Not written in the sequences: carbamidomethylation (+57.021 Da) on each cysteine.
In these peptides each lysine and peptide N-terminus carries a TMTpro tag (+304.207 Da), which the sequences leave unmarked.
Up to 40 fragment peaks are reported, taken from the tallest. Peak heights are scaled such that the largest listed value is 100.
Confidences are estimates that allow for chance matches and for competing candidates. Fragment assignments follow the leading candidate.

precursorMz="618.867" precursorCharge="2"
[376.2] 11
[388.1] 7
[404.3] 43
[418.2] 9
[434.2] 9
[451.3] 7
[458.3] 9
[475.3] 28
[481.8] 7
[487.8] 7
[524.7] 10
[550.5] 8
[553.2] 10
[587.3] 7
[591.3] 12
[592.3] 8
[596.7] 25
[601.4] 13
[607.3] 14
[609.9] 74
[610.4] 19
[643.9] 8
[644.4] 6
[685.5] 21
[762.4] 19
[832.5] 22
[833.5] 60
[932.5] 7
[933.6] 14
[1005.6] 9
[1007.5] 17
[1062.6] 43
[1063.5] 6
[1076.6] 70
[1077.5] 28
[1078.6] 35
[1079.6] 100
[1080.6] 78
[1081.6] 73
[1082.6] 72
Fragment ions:
p-H2O^2: 609.9
y7: 833.5
b7: 1062.6
b1: 404.3
b2: 475.3
b5: 832.5
b4: 685.5
y6: 762.4
b6: 933.6
a1: 376.2
b2-NH3: 458.3
y3-NH3: 388.1
b7 M+1: 1063.5
Candidate: VAPLFTER, probability 99%
Formula: C51[13C]7H94N12[15N]2O15
Matched intensity: 35%
Protein: Transcriptional regulator, GntR family (KY5_7941, A0A291QMM7)
Residues: 74-81
Taxon: Streptomyces formicae
Observed mass: 1235.719 Da

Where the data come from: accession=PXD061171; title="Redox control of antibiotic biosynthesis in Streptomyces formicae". The sample is from Streptomyces formicae. Sample details: material: whole-cell biomass; medium: SFM agar; time: 5 days growth. Protease for the digest: trypsin. Fragmentation: CID; instrument: Orbitrap Eclipse. MS2 resolution: low (0.5 m/z tolerance).